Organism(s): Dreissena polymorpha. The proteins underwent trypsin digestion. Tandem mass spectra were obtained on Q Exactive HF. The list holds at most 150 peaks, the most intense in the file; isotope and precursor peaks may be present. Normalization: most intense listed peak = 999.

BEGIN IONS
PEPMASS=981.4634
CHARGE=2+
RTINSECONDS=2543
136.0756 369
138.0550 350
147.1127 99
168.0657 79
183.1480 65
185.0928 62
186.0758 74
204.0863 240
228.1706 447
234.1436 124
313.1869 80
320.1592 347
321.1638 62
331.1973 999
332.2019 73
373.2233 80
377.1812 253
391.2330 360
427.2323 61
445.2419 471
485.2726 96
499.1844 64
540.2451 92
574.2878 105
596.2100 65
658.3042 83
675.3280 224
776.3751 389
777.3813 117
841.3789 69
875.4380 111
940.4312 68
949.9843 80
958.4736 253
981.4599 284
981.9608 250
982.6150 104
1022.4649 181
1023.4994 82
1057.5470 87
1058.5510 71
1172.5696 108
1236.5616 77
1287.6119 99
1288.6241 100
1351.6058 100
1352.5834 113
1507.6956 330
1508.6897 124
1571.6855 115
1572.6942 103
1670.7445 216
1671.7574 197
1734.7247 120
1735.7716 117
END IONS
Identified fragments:
m/z 147.1127: y1
m/z 234.1436: y2
m/z 331.1973: y3
m/z 445.2419: y4
m/z 574.2878: y5
m/z 675.3280: y6
m/z 776.3751: y7
m/z 875.4380: y8
m/z 1022.4649: y9
m/z 1236.5616: y11
m/z 1351.6058: y12
m/z 1571.6855: y14
m/z 1734.7247: y15
m/z 228.1706: b2
m/z 391.2330: b3
m/z 841.3789: b7
m/z 940.4312: b8
m/z 1287.6119: b11
m/z 313.1869: y3-H2O
m/z 427.2323: y4-H2O
m/z 658.3042: y6-NH3
m/z 1057.5470: y10-CH4SO
m/z 1172.5696: y11-CH4SO
m/z 1507.6956: y14-CH4SO
m/z 1670.7445: y15-CH4SO
m/z 373.2233: b3-H2O
m/z 981.4599: parent^2
m/z 185.0928: internal PS
m/z 499.1844: internal YGYD
m/z 136.0756: Imm-Y
m/z 332.2019: y3 iso1
m/z 777.3813: y7 iso1
m/z 981.9608: parent^2 iso1
m/z 1058.5510: y10-CH4SO iso1
m/z 1288.6241: b11 iso1
m/z 1508.6897: y14-CH4SO iso1
m/z 1572.6942: y14 iso1
m/z 1671.7574: y15-CH4SO iso1
Likeliest peptide: VKYGYDDVM[Oxidation]VTTENPSK
Probability: 0.99
Calculated mass: 1960.9088 Da
Mass error: +1.8 ppm
Matched intensity: 74%
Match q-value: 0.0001
Organism: Dreissena polymorpha
Neutral mass: 1960.912 Da
Residues whose order the peaks leave open: V1-K2, G4-Y5